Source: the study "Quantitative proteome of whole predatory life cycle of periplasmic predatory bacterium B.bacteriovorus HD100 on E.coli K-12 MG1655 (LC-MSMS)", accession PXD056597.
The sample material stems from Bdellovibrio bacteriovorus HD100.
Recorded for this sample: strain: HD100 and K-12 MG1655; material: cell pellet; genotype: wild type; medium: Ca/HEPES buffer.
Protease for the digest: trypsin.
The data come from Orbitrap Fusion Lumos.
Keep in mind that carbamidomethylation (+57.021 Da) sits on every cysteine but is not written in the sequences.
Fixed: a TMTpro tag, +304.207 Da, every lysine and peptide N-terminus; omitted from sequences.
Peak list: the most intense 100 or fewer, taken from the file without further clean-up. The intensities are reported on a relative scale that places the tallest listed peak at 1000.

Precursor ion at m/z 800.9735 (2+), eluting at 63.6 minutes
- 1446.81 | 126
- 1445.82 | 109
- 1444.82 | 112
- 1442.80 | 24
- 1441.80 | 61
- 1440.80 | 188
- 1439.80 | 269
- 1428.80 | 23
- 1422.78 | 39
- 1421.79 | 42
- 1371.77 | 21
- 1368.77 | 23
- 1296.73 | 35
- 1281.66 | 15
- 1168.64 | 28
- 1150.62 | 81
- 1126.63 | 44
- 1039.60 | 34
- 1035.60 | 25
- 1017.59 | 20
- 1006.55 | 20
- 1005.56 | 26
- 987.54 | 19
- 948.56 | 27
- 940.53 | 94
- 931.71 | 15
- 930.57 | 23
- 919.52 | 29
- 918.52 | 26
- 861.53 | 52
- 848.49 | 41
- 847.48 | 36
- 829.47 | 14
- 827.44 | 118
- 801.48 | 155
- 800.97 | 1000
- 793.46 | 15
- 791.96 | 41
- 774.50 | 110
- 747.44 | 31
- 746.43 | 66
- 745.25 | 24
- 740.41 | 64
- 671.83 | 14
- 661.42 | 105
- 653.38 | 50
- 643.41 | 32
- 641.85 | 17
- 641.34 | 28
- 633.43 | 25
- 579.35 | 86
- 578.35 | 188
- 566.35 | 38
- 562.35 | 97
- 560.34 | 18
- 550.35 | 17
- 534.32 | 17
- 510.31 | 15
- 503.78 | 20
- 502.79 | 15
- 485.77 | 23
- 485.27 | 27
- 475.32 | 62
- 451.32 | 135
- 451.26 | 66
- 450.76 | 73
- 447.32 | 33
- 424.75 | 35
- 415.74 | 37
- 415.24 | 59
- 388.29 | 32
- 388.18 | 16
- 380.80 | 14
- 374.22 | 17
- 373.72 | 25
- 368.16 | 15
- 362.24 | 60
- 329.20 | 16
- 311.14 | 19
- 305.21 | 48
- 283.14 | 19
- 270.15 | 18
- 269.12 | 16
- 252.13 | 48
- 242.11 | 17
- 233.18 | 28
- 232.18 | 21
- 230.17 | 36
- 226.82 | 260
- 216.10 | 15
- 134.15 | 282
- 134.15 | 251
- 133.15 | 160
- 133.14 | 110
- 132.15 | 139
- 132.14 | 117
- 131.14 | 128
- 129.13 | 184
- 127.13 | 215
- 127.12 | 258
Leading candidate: GLSVLSSSDK (very high, 99%)
Calculated monoisotopic mass: 1599.9329 Da
Precursor mass error: -0.3 ppm
Intensity explained: 61%
Bond coverage: 9 of 9
Neutral mass: 1599.932 Da
Order taken from the database: none
Labelled peaks:
- precursor^2+, 800.97
- reporter ion, 134.15
- reporter ion, 127.12
- reporter ion, 134.15
- reporter ion, 127.13
- reporter ion, 129.13
- reporter ion, 133.15
- precursor^2+ isotope, 801.48
- reporter ion, 132.15
- y1, 451.32
- reporter ion, 131.14
- y5, 827.44
- reporter ion, 132.14
- b5, 774.50
- reporter ion, 133.14
- b4, 661.42
- b3, 562.35
- y6, 940.53
- b9, 1150.62
- y4, 740.41
- b2, 475.32
- b1, 362.24
- b6, 861.53
- y3, 653.38
- cleaved tag, 305.21
- y8, 1126.63
- precursor-H2O^2+, 791.96
- y2, 566.35
- y7, 1039.60
- a2, 447.32
- b4-H2O, 643.41
- b7, 948.56
- a4, 633.43
- b8, 1035.60
- b7-H2O, 930.57
- b8-H2O, 1017.59